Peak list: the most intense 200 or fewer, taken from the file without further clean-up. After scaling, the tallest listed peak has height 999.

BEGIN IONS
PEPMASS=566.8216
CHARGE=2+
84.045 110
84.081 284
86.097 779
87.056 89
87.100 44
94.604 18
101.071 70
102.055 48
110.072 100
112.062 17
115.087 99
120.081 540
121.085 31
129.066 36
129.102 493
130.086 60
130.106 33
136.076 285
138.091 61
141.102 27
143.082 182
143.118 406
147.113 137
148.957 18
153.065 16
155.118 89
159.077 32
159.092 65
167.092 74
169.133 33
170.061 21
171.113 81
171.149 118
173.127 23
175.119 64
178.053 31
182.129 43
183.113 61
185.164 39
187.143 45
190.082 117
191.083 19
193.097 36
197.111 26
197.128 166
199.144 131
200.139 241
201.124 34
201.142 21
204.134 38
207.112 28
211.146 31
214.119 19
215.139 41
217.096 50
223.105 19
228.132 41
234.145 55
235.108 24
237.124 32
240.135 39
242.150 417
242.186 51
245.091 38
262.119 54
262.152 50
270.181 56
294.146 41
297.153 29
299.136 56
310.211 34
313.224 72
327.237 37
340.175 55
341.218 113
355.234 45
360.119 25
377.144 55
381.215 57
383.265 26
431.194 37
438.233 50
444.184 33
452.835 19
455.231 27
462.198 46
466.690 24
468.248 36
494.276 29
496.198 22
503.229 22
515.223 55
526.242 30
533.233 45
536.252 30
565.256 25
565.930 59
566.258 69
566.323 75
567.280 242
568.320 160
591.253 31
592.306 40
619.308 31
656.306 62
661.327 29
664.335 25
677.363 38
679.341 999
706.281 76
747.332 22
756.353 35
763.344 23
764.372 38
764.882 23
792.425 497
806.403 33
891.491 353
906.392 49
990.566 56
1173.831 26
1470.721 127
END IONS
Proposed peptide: AAVVLPNSYAK
Estimated confidence: near certain, 99%
Formula: C52H85N13O15 | Theoretical neutral mass: 1131.6288 Da | Bond coverage: 7 of 10 | Measured neutral mass: 1131.629 Da | Order not fixed by the main ion series: P6-N7, Y9-A10
Fragment ions:
679.34: y6
86.10: imm L/I
792.43: y7
129.10: y1-18
242.15: b3
143.12: internal AV-28
891.49: y8
136.08: imm Y
84.08: imm K-17
200.14: y2-18
143.08: b2
147.11: y1
199.14: internal VV
171.15: internal VV-28
341.22: b4
115.09: a2
87.06: imm N
171.11: internal AV
313.22: a4
130.09: y1-17
381.22: y3
270.18: internal AVV
299.14: internal PNS
990.57: y9
340.18: y6^2+
462.20: internal PNSY
533.23: internal PNSYA
87.10: imm L/I isotope
468.25: y4
201.12: y2-17
310.21: internal VLP
130.11: y1-18 isotope
211.15: internal LP
661.33: y6-18
207.11: internal YA-28
383.27: internal AVVL
235.11: internal YA
201.14: y2-18 isotope

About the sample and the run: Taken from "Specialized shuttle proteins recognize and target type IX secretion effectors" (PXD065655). The biological material was derived from Flavobacterium johnsoniae. Experimental condition: strain: CJ1827 (streptomycin-resistant derivative of ATCC 17061); material: cell lysate; medium: Casitone Yeast Extract (CYE); extract: anti-GFP co-immunoprecipitation after DSSO cross-linking. Digestion protease: trypsin. Tandem mass spectra were obtained on Q Exactive Plus. These are deconvoluted peaks, so an ion of higher charge, the precursor included, can appear at its 1+ m/z.